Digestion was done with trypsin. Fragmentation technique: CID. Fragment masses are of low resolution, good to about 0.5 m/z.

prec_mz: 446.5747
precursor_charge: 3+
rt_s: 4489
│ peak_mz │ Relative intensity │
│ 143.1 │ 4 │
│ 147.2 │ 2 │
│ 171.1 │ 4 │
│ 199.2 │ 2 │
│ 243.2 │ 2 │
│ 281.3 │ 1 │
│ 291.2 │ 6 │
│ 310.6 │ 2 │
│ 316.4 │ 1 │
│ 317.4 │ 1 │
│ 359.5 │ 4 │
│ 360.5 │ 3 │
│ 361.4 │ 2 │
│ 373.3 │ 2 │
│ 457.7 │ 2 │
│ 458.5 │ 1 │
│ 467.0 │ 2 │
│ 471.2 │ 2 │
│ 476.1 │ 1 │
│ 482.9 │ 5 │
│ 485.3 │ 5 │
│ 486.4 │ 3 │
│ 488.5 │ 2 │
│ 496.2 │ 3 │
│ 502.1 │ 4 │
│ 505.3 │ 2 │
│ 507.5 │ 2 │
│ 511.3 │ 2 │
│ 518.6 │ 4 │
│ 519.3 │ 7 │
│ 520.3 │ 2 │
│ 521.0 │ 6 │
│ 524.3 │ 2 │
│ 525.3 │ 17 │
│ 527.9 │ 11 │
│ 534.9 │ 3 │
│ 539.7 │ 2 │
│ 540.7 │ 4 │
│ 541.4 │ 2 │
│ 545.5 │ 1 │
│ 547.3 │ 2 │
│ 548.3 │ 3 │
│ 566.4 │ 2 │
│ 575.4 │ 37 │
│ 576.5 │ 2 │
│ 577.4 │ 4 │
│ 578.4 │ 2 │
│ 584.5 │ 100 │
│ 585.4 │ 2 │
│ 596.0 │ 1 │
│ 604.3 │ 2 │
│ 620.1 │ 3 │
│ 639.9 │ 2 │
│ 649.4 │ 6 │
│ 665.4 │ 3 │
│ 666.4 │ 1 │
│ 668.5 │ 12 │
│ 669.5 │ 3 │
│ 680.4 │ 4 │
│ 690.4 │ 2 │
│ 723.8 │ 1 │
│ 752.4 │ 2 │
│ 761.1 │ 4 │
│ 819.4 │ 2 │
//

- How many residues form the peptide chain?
  12 residues long.

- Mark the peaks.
  291.2: y3 +GSK, 519.3: y5 +LD, 527.9: y9++, 584.5: y10++ +I, 171.1: b2 +GL, 819.4: b7, 467.0: b8++ +L, 143.1: a2, 575.4: y10-H2O++ or a5, 520.3: y5 isotope

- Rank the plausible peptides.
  {"GLIRYDTLDGSK": "confident"}

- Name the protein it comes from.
  Cytochrome c oxidase accessory protein CcoG (B9G79_06240, A0A1Z3N6T7, Bdellovibrio bacteriovorus), residues 305 to 316; number of other genes with the same peptide: 3.

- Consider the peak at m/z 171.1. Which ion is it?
  Identity of m/z 171.1: b2 - the first 2 residues (GL), charge 1+.

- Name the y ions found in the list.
  y3, y5, y9 and y10.